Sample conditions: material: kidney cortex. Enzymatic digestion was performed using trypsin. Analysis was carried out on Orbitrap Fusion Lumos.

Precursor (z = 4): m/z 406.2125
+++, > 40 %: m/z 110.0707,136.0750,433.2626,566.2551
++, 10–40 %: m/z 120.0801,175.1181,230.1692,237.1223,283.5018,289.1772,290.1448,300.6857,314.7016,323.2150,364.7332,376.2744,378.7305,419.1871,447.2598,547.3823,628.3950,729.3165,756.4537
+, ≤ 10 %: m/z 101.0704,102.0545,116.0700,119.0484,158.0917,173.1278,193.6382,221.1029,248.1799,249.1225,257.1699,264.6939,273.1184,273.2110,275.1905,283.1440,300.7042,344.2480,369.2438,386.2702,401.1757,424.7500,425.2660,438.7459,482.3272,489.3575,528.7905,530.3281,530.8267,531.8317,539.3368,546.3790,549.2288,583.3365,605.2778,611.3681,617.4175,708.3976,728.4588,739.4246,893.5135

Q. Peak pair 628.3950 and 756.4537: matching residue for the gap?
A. Spacing 128.0587 -> glutamine (Q), residue mass 128.0586.

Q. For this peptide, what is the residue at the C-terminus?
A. Arginine, written R.

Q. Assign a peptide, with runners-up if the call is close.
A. [TMT6plex]-RIEQHYFEDR, probability 0.99

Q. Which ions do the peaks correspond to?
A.
mz,ion
101.0704,imm(Q)
102.0545,imm(E)
110.0707,imm(H)
120.0801,imm(F)
136.0750,imm(Y)
158.0917,y1-NH3+
175.1181,y1+
193.6382,b1++
230.1692,intact tag
273.1184,y2-NH3+
290.1448,y2+
314.7016,b3++
378.7305,b4++
386.2702,b1+
401.1757,y3-H2O+
419.1871,y3+
438.7459,b5-NH3++
447.2598,b5++
482.3272,b2-NH3+
528.7905,b6++
549.2288,y4-NH3+
566.2551,y4+
611.3681,b3-NH3+
628.3950,b3+
728.4588,a4+
729.3165,y5+
739.4246,b4-NH3+
756.4537,b4+
893.5135,b5+

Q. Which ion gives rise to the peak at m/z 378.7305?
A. That's b4++ at m/z 378.7305, in other words the first 4 residues (RIEQ), charge 2+.

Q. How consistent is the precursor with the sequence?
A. Error in ppm: -0.2 (calculated m/z 406.2126).

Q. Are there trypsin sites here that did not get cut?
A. 1, namely after R1.

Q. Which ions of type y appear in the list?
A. y1, y2, y3, y4 and y5.